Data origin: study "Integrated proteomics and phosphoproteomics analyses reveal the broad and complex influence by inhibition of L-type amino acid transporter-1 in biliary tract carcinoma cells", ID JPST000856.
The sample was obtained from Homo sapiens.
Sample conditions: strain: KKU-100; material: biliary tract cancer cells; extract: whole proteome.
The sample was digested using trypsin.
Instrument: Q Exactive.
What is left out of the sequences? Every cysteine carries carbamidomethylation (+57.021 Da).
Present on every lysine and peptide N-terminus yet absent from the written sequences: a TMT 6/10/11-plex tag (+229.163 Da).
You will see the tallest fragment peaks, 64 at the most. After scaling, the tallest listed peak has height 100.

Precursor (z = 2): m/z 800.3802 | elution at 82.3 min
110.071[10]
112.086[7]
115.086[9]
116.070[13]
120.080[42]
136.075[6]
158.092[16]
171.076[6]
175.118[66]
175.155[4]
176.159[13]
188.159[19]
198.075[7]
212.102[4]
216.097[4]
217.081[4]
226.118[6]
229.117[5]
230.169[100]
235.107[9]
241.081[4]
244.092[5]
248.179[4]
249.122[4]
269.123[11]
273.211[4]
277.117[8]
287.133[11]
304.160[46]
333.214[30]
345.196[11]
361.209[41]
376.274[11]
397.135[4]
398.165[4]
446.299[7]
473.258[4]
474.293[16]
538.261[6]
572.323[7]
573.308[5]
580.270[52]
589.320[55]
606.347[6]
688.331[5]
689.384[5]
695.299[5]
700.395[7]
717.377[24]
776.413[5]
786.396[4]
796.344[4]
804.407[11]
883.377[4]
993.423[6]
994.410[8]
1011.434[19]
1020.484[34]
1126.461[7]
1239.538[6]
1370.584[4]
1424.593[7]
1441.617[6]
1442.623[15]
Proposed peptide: MLDQSTDFEER
Estimated probability: 99%
PTMs: only the fixed ones | Theoretical neutral mass: 1598.7449 Da | Precursor error: +0.6 ppm | Intensity explained: 74% | Bonds covered: 9 of 10 | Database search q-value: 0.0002 | Protein: Smoothelin (SMTN, P53814) | Residues: 595-605 | Organism: Homo sapiens | Measured neutral mass: 1598.746 Da | Stretches of unproven order: F8-E9
Marked peaks:
110.071[10] = unknown
112.086[7] = imm R-NH3
115.086[9] = unknown
116.070[13] = unknown
120.080[42] = imm F
136.075[6] = unknown
158.092[16] = y1-NH3
171.076[6] = unknown
175.118[66] = y1
175.155[4] = unknown
176.159[13] = unknown
188.159[19] = unknown
198.075[7] = unknown
212.102[4] = unknown
216.097[4] = int QS
217.081[4] = int TD
226.118[6] = unknown
229.117[5] = int LD
230.169[100] = intact tag
235.107[9] = unknown
241.081[4] = unknown
244.092[5] = int DQ
248.179[4] = unknown
249.122[4] = int FE-CO
269.123[11] = unknown
273.211[4] = unknown
277.117[8] = int FE
287.133[11] = y2-NH3
304.160[46] = y2
333.214[30] = a1
345.196[11] = unknown
361.209[41] = b1
376.274[11] = unknown
397.135[4] = unknown
398.165[4] = unknown
446.299[7] = a2
473.258[4] = unknown
474.293[16] = b2
538.261[6] = unknown
572.323[7] = unknown
573.308[5] = unknown
580.270[52] = y4
589.320[55] = b3
606.347[6] = unknown
688.331[5] = unknown
689.384[5] = a4
695.299[5] = y5
700.395[7] = unknown
717.377[24] = b4
776.413[5] = a5
786.396[4] = b5-H2O
796.344[4] = y6
804.407[11] = b5
883.377[4] = y7
993.423[6] = y8-H2O
994.410[8] = y8-NH3
1011.434[19] = y8
1020.484[34] = b7
1126.461[7] = y9
1239.538[6] = y10
1370.584[4] = unknown
1424.593[7] = unknown
1441.617[6] = unknown
1442.623[15] = unknown